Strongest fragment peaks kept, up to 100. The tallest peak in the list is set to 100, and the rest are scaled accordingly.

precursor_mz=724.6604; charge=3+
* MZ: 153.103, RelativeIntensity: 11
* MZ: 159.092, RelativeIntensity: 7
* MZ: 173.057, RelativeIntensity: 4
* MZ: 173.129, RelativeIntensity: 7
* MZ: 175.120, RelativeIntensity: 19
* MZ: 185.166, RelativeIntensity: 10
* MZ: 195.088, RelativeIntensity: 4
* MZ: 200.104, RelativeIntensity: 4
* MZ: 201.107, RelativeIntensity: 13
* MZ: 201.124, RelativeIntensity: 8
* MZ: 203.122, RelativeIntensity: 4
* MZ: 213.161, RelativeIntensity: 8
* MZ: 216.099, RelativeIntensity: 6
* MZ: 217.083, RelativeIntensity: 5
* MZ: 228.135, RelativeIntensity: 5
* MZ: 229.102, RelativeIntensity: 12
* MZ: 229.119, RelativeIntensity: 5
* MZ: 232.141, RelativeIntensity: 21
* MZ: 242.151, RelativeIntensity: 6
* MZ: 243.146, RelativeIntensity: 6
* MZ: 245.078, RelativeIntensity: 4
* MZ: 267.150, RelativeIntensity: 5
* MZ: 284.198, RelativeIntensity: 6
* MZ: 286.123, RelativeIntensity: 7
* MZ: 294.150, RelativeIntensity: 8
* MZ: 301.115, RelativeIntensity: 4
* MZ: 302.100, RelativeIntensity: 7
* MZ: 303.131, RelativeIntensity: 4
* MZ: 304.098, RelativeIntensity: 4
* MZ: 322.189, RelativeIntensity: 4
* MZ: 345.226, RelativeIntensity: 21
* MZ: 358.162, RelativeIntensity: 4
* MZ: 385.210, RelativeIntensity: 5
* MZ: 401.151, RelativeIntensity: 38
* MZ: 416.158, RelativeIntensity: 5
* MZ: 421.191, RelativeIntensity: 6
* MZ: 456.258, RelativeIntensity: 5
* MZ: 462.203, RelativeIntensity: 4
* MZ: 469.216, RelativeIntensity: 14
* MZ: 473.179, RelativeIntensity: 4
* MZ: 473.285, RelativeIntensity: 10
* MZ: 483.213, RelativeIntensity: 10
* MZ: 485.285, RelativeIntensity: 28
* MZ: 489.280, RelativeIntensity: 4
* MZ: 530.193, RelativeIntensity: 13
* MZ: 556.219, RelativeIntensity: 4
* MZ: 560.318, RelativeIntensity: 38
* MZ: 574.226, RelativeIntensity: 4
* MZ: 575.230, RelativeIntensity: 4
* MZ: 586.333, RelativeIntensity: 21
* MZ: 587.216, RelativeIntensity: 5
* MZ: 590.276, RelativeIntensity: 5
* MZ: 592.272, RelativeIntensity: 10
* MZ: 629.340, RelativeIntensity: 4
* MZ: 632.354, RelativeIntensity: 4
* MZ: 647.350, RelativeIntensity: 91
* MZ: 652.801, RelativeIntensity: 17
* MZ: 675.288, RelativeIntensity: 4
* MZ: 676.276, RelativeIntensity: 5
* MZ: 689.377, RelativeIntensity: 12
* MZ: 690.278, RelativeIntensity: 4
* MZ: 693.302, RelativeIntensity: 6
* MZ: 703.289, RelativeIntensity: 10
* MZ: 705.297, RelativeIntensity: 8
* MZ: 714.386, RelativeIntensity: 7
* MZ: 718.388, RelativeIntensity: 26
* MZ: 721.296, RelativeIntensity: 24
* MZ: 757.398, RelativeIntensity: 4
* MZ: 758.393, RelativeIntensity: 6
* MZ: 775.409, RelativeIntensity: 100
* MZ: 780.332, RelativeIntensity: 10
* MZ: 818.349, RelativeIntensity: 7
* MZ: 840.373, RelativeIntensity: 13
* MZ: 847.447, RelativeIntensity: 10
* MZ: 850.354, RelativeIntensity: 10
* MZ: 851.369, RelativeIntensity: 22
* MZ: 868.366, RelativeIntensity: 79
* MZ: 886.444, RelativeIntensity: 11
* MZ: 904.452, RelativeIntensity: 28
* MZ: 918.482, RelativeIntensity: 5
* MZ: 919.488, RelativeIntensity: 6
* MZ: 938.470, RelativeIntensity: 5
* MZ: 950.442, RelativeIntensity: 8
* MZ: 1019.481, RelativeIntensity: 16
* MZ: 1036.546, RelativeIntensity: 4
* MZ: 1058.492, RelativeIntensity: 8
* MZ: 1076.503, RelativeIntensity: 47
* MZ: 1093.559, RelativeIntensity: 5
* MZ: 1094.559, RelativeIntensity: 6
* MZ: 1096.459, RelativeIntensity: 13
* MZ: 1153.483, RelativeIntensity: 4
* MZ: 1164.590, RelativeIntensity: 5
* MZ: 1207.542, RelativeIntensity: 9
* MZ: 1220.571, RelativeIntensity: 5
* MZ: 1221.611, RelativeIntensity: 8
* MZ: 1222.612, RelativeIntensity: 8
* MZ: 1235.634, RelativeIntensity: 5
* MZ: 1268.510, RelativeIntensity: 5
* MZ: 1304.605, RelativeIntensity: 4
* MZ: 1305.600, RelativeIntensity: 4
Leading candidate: YDHGTFFPMGDEGASSQIGR
Assignment confidence: 0.99
Formula: C94H134N26O32S
Monoisotopic mass: 2170.9378 Da
Cleavages seen: 17 of 19
From protein: Protein deacetylase HDAC6 (HDAC6, Q9UBN7)
Location: 674-693
Taxon: Homo sapiens
Peak annotations: [(173.057, "internal GD"), (175.120, "y1"), (195.088, "internal HG"), (201.107, "internal PM-28"), (216.099, "internal SQ"), (217.083, "internal DE-28"), (229.102, "internal PM"), (232.141, "y2"), (242.151, "internal QI"), (245.078, "internal DE"), (286.123, "internal PMG"), (302.100, "internal GDE"), (303.131, "internal SSQ"), (304.098, "internal MGD"), (345.226, "y3"), (401.151, "internal PMGD"), (416.158, "b3"), (456.258, "y4-17"), (473.179, "b4"), (473.285, "y4"), (483.213, "b8^2+"), (530.193, "internal PMGDE"), (556.219, "b5-18"), (560.318, "y5"), (574.226, "b5"), (587.216, "internal PMGDEG"), (629.340, "y6-18"), (647.350, "y6"), (652.801, "y13^2+"), (690.278, "b12-18^2+"), (693.302, "a6"), (703.289, "b6-18"), (718.388, "y7"), (721.296, "b6"), (757.398, "y8-18"), (775.409, "y8"), (840.373, "a7"), (868.366, "b7"), (886.444, "y9-18"), (904.452, "y9"), (1019.481, "y10"), (1058.492, "y11-18"), (1076.503, "y11"), (1096.459, "b9"), (1153.483, "b10"), (1207.542, "y12"), (1268.510, "b11"), (1304.605, "y13"), (1305.600, "y13 13C")]

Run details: The material is from Homo sapiens. The study defines how the transcription-coupled repair complex (CSB, CSA, UVSSA, TFIIH) assembles on DNA damage-stalled RNA polymerase II, using isogenic knockout U2OS cells. Label-free mass spectrometry of chromatin pull-downs identified UV-specific and UV-independent interactors of UVSSA, comparing UV-irradiated with mock-treated cells in four biological replicates. The runs here are all from UV-irradiated cells. Experimental condition: strain: U2OS Flp-In/T-REx; material: cells, chromatin-enriched fraction; treatment: UV-C irradiation; dose: 20 J/m2; time: 1 h after UV; medium: DMEM with 10% fetal bovine serum. The peptides come from proteins digested with trypsin. Tandem mass spectra were obtained on Q Exactive by means of HCD fragmentation.